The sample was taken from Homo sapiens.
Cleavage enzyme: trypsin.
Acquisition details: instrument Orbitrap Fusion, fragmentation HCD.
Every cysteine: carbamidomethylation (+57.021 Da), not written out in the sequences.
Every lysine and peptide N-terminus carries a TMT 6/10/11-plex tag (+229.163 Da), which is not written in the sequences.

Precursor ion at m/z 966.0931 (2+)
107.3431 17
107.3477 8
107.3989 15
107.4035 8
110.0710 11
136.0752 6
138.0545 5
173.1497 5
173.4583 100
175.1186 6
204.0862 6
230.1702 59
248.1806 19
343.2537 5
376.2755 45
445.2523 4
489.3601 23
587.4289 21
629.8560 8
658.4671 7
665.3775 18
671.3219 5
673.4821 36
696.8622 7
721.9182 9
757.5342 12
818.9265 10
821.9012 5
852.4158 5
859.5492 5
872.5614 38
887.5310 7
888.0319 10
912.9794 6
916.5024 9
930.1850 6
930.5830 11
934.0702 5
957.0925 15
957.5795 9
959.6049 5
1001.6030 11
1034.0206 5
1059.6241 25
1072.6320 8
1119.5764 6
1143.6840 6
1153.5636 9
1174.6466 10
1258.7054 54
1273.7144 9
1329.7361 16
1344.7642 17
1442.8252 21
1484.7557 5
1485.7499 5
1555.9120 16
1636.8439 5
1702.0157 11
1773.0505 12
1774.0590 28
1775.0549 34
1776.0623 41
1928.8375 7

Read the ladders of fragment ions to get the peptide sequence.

The precursor has m/z 966.0931 and charge 2+, which gives a neutral mass of 1930.172 Da.

y series, read from the C-terminus, starting from water plus a proton (19.018):
y1 376.2755: +357.2577 = K(+229.16)
y2 489.3601: +113.0846 = L/I
y4 673.4821: +184.1220 = maybe A + L/I; order not shown
y ion 859.5492: +186.0671 = maybe W, or A + D, or E + G; order not shown
y ion 930.5830: +71.0338 = A
y ion 1059.6241: +129.0411 = E
y ion 1174.6466: +115.0225 = D
y ion 1273.7144: +99.0678 = V
y ion 1344.7642: +71.0498 = A
Spacing between the final y ion and MH+: 586.41 = K(+229.16) with the terminal +229.16

The b series is read from the N-terminus and starts from a proton (1.007):
b1 587.4289: +586.4216 = K(+229.16) with the terminal +229.16
b2 658.4671: +71.0382 = A
b3 757.5342: +99.0671 = V
b4 872.5614: +115.0272 = D
b5 1001.6030: +129.0416 = E
b6 1072.6320: +71.0290 = A
b7 1143.6840: +71.0520 = A
b8 1258.7054: +115.0214 = D
b9 1329.7361: +71.0307 = A
b10 1442.8252: +113.0891 = L/I
b11 1555.9120: +113.0868 = L/I
Subtracting water and the last b ion from MH+: 357.26 = K(+229.16)

The matched sequence, KAVDEAADALLK, has a theoretical mass of 1930.171 Da. The masses do not tell L from I, so that choice is not read from the ladders.

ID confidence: confident, 99%
Fragment annotation: 376.2755 -> y1+, 489.3601 -> y2+, 673.4821 -> y4+, 859.5492 -> y6+, 930.5830 -> y7+, 1059.6241 -> y8+, 1174.6466 -> y9+, 1273.7144 -> y10+, 1344.7642 -> y11+, 587.4289 -> b1+, 658.4671 -> b2+, 757.5342 -> b3+, 872.5614 -> b4+, 1001.6030 -> b5+, 1072.6320 -> b6+, 1143.6840 -> b7+, 1258.7054 -> b8+, 629.8560 -> b8++, 1329.7361 -> b9+, 665.3775 -> b9++, 1442.8252 -> b10+, 721.9182 -> b10++, 1555.9120 -> b11+, 957.0925 -> p-H2O++, 957.5795 -> p-NH3++, 230.1702 -> tag ion